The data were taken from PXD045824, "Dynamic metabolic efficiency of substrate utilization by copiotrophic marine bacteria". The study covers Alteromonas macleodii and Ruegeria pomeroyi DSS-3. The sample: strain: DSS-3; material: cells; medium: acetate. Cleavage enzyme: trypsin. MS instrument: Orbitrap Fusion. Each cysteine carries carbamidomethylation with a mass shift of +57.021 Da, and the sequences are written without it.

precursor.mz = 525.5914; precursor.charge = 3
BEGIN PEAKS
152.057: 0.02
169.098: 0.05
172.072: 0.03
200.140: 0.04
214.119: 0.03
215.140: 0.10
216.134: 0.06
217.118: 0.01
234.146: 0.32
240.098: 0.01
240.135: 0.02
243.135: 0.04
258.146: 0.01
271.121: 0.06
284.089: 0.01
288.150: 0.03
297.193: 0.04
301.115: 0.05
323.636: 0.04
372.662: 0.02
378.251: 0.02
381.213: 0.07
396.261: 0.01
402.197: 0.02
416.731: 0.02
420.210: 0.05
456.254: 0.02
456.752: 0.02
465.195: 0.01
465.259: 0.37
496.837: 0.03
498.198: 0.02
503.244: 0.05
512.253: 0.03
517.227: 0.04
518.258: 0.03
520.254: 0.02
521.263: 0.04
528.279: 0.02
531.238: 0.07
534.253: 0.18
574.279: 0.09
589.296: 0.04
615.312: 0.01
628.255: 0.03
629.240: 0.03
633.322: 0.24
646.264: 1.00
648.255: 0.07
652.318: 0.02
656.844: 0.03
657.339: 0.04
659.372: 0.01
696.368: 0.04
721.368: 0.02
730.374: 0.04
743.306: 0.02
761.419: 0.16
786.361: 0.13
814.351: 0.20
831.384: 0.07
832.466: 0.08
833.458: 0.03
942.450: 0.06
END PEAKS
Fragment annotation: 169.10: internal PA | 172.07: internal NG | 200.14: internal AK | 214.12: internal VN | 216.13: y2-H2O+ | 217.12: y2-NH3+ | 234.15: y2+ | 271.12: b2-NH3+ | 288.15: b2+ | 297.19: internal PAK | 301.12: internal NGE | 323.64: b5++ | 381.21: y7++ | 396.26: internal PAKV | 402.20: b3+ | 416.73: y8++ | 420.21: y4+ | 456.25: y9-H2O++ | 465.26: y9++ | 503.24: a4+ | 512.25: b9-H2O++ | 517.23: y5-NH3+ | 521.26: b9++ | 531.24: b4+ | 534.25: y5+ | 615.31: y6-H2O+ | 628.26: b5-H2O+ | 629.24: b5-NH3+ | 633.32: y6+ | 646.26: b5+ | 761.42: y7+ | 786.36: a7+ | 814.35: b7+ | 942.45: b8+
ID: MRNEDPAKVNGESK, high, 99%
PTMs: none
Molecular formula: C63H107N21O24S
Monoisotopic mass: 1573.7519 Da
Precursor error: +0.3 ppm
Bonds covered: 10 of 13
Protein match: Uncharacterized protein (SPO3673a, V5V0L4)
Observed mass: 1573.752 Da